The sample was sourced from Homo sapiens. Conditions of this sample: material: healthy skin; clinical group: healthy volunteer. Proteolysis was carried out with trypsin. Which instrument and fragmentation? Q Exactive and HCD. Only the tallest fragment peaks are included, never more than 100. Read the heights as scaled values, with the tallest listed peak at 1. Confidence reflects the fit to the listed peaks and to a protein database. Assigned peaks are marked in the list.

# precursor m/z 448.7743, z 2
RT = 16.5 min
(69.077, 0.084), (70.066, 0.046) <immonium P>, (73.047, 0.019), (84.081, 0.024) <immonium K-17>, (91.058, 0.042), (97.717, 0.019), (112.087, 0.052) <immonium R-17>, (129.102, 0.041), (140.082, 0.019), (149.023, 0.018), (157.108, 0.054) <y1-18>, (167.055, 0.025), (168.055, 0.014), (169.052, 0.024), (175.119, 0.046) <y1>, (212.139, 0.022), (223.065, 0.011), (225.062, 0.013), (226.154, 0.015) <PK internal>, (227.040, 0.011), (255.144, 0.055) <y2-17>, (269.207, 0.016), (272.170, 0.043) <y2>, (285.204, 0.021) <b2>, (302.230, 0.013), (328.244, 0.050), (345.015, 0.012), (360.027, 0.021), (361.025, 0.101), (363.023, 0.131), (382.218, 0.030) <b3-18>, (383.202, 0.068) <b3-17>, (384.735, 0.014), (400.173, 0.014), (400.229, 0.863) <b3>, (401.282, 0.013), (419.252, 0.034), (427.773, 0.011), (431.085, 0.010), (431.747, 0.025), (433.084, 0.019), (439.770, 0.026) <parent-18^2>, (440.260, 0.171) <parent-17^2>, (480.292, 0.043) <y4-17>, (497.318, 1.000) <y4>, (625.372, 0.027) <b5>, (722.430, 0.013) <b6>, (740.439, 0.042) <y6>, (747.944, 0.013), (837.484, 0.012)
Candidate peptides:
  RKDPKPR (0.99)
Modifications: none; Monoisotopic mass: 895.5352 Da; Backbone bonds with an ion: 5 of 6; Source protein: Collagen alpha-1(XIV) chain (COL14A1, Q05707); Position in protein: 123-129; Neutral mass: 895.534 Da; Order not fixed by the main ion series: P4-K5